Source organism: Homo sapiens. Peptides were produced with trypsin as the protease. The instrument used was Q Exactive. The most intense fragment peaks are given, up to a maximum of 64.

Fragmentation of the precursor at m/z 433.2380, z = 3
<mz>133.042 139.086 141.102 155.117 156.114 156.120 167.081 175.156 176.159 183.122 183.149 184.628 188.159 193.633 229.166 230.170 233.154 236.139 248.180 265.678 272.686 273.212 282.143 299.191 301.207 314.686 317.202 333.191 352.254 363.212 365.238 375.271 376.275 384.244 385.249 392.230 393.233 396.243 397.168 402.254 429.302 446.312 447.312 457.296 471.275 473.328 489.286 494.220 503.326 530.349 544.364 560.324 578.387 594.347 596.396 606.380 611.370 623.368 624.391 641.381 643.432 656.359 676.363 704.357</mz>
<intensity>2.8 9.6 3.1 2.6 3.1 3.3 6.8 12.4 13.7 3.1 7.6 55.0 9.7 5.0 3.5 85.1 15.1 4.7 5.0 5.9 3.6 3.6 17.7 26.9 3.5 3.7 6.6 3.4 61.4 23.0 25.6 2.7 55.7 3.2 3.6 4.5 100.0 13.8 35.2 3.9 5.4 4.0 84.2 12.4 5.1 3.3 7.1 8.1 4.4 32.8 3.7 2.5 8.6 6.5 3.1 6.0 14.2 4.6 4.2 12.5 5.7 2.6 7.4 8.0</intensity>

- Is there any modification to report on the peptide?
  Yes. Modification(s): a TMT 6/10/11-plex tag on the N-terminus, phosphorylation on S1, oxidation on M5 and a TMT 6/10/11-plex tag on K7.

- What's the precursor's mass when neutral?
  In daltons, 1296.692, from (m/z − 1.00728) × 3.

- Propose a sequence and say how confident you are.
  [TMT6plex]-S[Phospho]PPLM[Oxidation]AK[TMT6plex] (0.99)

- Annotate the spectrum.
  376.275: y_1
447.312: y_2
594.347: y_3
397.168: b_1
494.220: b_2
704.357: b_4
429.302: y_2-H2O
530.349: y_3-CH4SO
643.432: y_4-CH4SO
396.243: b_2-H3PO4
606.380: b_4-H3PO4
676.363: a_4
230.170: cleaved tag

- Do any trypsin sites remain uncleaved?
  Zero missed sites.